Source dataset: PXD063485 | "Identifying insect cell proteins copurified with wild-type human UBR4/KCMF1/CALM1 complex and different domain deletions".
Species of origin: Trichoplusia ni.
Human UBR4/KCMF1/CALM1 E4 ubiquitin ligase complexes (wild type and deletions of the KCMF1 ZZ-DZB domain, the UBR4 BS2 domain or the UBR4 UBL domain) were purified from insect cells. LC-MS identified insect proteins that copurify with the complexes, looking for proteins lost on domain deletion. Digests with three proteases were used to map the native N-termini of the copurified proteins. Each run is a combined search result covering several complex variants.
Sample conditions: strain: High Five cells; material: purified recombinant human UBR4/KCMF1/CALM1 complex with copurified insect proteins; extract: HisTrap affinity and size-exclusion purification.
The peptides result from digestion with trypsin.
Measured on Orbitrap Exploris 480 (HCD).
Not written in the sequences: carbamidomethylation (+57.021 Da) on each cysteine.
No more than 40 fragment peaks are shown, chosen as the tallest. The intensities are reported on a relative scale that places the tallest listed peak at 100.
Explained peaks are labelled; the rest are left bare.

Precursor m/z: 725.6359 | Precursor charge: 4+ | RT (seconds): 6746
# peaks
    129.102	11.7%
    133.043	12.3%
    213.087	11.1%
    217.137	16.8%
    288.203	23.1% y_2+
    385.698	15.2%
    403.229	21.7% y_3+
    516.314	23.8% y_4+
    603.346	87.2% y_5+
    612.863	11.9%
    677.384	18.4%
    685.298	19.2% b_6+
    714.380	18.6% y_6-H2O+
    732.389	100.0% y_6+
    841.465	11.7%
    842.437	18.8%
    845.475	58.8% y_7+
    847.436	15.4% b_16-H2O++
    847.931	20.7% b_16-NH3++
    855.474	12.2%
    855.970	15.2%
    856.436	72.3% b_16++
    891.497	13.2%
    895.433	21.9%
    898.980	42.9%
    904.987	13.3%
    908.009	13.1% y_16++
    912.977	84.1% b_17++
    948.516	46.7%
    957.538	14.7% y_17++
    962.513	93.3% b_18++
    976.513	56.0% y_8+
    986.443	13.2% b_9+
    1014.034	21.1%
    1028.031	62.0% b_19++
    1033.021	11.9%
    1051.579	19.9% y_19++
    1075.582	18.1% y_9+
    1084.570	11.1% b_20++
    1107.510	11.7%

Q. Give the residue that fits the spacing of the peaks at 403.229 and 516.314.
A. The separation is 113.085, consistent with leucine or isoleucine (L/I) at residue mass 113.084.

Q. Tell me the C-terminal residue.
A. The residue is leucine or isoleucine (L/I).

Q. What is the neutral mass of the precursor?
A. It comes to 2898.514 Da, via (m/z − 1.00728) × 4.

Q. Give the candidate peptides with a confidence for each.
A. DGQRNNIGMVVIRGNSIVMLESLDRI
Assignment confidence: confident, 99%